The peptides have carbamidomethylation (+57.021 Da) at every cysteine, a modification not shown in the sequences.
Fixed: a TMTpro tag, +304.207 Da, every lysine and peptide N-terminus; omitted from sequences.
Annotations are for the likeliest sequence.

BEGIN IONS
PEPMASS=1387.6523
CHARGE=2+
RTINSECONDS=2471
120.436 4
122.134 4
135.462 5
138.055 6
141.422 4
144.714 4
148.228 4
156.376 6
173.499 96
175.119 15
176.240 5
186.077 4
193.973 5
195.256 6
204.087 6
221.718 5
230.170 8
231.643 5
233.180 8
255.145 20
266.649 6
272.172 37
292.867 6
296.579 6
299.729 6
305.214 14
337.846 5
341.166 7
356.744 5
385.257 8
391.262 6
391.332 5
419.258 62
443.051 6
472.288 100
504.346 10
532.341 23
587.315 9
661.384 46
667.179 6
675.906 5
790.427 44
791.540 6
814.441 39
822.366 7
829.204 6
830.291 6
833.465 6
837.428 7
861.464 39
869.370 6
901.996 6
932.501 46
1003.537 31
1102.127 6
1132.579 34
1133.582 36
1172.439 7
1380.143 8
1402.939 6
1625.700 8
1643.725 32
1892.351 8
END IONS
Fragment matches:
175.119	y1
272.172	y2
385.257	y3
472.288	y4
587.315	y5
814.441	y7
419.258	b1
532.341	b2
661.384	b3
790.427	b4
861.464	b5
932.501	b6
1003.537	b7
1132.579	b8
255.145	y2-NH3
1625.700	y18-NH3
391.262	a1
504.346	a2
833.465	a5
305.214	cleaved tag
1133.582	b8 isotope
Assignment: NLEEAAAEPGGGGGGGGCDQVDSIPR
ID confidence: 0.99
Molecular formula: C106[13C]7H181N33[15N]2O44S; Error: +0.1 ppm; Bonds covered: 14 of 25; Protein: Inner nuclear membrane protein Man1 (Lemd3, A0A8I6GK62); Order not fixed by the main ion series: P9-D19, Q20-V21

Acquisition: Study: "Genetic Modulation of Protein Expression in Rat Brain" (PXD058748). Sample organism: Rattus norvegicus. Sample details: material: whole brain. The proteins were cleaved with trypsin. These are HCD spectra acquired on Orbitrap Fusion.